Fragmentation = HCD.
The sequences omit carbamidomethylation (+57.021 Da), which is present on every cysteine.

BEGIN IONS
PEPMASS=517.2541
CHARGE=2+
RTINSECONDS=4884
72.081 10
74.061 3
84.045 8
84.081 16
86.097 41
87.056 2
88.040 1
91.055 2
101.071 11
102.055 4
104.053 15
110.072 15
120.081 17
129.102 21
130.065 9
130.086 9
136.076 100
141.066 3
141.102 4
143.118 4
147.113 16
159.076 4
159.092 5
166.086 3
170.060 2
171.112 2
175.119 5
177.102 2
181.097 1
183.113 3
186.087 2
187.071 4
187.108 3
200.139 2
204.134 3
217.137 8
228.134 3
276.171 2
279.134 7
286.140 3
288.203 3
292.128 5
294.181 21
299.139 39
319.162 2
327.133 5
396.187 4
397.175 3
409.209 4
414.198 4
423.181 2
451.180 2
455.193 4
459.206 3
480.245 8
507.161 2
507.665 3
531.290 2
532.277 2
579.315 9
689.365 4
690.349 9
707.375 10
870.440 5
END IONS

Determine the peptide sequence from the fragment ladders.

The neutral mass calculated from the precursor m/z 517.2541 and charge 2+ is 1032.494 Da.

Start at 19.018 (water plus a proton) and follow the y series from the C-terminus:
y1 147.113: +128.095 = K
y2 294.181: +147.068 = F
y3 409.209: +115.028 = D
y4 480.245: +71.036 = A
y5 579.315: +99.070 = V
y6 707.375: +128.060 = Q
y7 870.440: +163.065 = Y
The whole peptide (MH+) lies 163.06 above the last y ion, matching Y

b ladder, read from the N-terminal end, beginning with a proton (1.007):
b2 327.133: +326.126 = possibly Y + Y
b3 455.193: +128.060 = Q

The matched sequence, YYQVADFK, has a theoretical mass of 1032.492 Da.

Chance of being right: 99%
Interpreted peaks:
72.081 Imm-V
84.045 Imm-Q-NH3
84.081 Imm-K-NH3
88.040 Imm-D
101.071 Imm-Q
120.081 Imm-F
129.102 y1-H2O
130.086 y1-NH3
136.076 Imm-Y
143.118 int(VA-CO)
147.113 y1
159.076 int(AD-CO)
171.112 int(VA)
187.071 int(AD)
200.139 int(QV-CO)
228.134 int(QV)
276.171 y2-H2O
286.140 int(VAD)
292.128 int(YQ)
294.181 y2
299.139 a2
327.133 b2
409.209 y3
414.198 int(QVAD)
455.193 b3
480.245 y4
579.315 y5
689.365 y6-H2O
690.349 y6-NH3
707.375 y6
870.440 y7